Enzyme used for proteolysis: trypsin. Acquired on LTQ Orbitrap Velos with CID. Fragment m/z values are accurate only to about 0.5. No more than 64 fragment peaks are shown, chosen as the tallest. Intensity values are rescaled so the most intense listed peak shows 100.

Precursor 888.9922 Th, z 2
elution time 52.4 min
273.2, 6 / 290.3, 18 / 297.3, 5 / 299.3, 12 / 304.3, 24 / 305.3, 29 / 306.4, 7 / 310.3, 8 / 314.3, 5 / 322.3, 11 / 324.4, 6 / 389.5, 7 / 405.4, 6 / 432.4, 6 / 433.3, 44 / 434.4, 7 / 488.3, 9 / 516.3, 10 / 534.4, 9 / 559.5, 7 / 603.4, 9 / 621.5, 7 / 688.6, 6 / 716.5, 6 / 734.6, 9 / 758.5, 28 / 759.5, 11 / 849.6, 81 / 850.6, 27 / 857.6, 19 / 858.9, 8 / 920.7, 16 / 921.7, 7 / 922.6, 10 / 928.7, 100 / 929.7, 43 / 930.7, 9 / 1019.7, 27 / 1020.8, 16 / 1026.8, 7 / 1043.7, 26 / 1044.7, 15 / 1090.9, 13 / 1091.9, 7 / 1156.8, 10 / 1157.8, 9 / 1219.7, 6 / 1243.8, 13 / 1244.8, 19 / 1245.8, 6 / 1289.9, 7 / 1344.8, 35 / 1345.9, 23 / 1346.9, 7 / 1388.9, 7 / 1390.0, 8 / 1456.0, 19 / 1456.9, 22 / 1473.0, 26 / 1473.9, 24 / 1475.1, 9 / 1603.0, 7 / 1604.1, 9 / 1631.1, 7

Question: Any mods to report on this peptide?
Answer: Yes. On the peptide: an iTRAQ 8-plex tag on the N-terminus.

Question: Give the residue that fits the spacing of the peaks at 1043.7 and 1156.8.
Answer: The gap is 113.1, which matches leucine or isoleucine (L/I), residue mass 113.1.

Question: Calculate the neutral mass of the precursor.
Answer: The neutral mass is 1775.970 Da, from (m/z − 1.00728) × 2.

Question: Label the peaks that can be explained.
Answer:
290.3,y2
389.5,y3
488.3,y4
559.5,y5
758.5,y7
857.6,y8
928.7,y9
1043.7,y10
1156.8,y11
1243.8,y12
1344.8,y13
433.3,b1
534.4,b2
621.5,b3
734.6,b4
849.6,b5
920.7,b6
1019.7,b7
1090.9,b8
1289.9,b10
1388.9,b11
1603.0,b13
273.2,y2-NH3
1026.8,y10-NH3
516.3,b2-H2O
603.4,b3-H2O
716.5,b4-H2O
405.4,a1
434.4,b1 isotope
759.5,y7 isotope
850.6,b5 isotope
921.7,b6 isotope
929.7,y9 isotope
1020.8,b7 isotope
1044.7,y10 isotope
1091.9,b8 isotope
1157.8,y11 isotope
1345.9,y13 isotope

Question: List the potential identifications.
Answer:
1. [+304.2054]-QTSLDAVAQAVVDR (0.99)

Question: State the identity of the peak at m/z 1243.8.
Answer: m/z: 1243.8 | Ion: y12 | Description: the last 12 residues (SLDAVAQAVVDR), charge 1+

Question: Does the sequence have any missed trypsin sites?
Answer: No missed cleavages.

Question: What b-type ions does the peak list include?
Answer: b1, b2, b3, b4, b5, b6, b7, b8, b10, b11 and b13.